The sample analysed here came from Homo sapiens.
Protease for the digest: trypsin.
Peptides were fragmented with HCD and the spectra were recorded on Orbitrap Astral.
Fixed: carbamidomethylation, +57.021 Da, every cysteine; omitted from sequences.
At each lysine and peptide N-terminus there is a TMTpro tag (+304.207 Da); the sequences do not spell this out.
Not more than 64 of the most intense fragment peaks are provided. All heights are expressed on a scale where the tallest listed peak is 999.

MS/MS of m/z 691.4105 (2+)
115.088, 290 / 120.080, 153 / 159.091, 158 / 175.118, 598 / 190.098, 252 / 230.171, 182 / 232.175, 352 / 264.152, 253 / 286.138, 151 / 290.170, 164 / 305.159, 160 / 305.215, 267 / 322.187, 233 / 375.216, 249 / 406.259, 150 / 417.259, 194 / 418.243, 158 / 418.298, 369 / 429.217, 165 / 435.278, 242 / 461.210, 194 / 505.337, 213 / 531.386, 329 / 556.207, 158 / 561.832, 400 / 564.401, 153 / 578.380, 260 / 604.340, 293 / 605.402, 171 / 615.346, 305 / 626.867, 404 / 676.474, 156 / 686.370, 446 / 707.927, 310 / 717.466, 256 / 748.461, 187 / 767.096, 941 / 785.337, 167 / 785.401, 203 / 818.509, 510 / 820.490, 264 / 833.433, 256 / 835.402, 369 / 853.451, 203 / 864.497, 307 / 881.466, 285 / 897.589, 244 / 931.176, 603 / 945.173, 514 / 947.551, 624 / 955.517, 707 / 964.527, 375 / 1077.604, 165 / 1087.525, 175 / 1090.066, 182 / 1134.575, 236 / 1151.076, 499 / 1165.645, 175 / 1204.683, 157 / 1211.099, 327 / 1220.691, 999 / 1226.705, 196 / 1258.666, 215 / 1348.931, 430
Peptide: LLWTELFR
How sure: confident
Modifications: only the fixed ones
Formula: C61[13C]7H105N13[15N]2O15
Precursor error: -1.9 ppm
Intensity explained: 25%
Bonds covered: 7 of 7
Neutral mass: 1380.806 Da
Peptide ends: one end was not made by the enzyme
Annotation: 947.551 b5; 175.118 y1; 818.509 b4; 964.527 y7; 418.298 b1; 531.386 b2; 305.215 tag ion; 717.466 b3; 833.433 y6-H2O; 435.278 y3; 322.187 y2; 417.259 y3-H2O; 305.159 y2-NH3; 159.091 Imm-W; 418.243 y3-NH3; 120.080 Imm-F